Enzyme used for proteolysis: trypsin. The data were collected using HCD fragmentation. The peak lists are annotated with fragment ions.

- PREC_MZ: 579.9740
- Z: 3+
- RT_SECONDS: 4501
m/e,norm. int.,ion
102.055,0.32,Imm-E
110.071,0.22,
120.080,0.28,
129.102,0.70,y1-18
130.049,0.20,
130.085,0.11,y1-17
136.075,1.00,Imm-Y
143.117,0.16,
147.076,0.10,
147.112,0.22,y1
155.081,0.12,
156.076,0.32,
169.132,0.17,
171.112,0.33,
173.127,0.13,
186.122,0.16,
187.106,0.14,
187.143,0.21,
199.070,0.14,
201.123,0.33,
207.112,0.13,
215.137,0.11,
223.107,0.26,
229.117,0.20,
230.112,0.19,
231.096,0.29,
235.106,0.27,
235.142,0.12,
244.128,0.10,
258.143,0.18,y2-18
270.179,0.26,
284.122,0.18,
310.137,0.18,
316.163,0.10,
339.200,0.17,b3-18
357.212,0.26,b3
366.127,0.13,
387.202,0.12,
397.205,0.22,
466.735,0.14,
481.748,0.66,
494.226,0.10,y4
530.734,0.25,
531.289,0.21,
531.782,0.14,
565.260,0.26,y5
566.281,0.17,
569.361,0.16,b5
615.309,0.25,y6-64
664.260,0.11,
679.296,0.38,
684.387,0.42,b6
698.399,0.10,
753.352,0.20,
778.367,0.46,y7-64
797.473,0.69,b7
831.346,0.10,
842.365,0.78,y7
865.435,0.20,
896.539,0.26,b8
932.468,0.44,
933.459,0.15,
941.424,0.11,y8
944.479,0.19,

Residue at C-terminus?
K (lysine).

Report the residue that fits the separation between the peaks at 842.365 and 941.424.
The distance between the peaks is 99.059, which fits the residue mass of valine (V), 99.068.

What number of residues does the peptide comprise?
It has 15 residues.

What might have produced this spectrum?
VKEVLDLVYNAM(+15.99)AEK
Match confidence: 99%
Alternatives: -